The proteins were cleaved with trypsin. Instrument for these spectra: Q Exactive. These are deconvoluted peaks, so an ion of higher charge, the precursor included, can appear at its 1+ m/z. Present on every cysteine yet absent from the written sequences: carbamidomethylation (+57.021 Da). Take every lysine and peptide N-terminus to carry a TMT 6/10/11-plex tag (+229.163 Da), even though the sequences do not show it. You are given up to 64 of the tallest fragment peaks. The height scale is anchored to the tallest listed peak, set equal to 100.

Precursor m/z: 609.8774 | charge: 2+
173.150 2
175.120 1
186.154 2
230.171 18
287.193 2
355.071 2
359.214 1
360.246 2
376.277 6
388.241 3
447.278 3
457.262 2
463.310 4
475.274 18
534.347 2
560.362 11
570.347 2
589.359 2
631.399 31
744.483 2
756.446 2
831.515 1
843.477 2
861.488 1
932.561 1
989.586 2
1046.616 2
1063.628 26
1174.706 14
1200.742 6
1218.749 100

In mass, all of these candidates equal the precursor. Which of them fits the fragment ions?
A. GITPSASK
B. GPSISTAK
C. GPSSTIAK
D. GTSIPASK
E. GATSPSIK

It is D, GTSIPASK. The matched b and y ions number 7 for A, 4 for B, 4 for C, 12 for D and 4 for E.

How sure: 99%
Fragment assignments: prec = 1218.75, y4 = 631.40, cleaved tag = 230.17, b3 = 475.27, y1 = 376.28, y2 = 463.31, b2 = 388.24, a3 = 447.28, y5 = 744.48, b1 = 287.19, b4-H2O = 570.35, y3 = 534.35, b6 = 756.45, a2 = 360.25, b7 = 843.48, b3-H2O = 457.26, y6 = 831.52, y7 = 932.56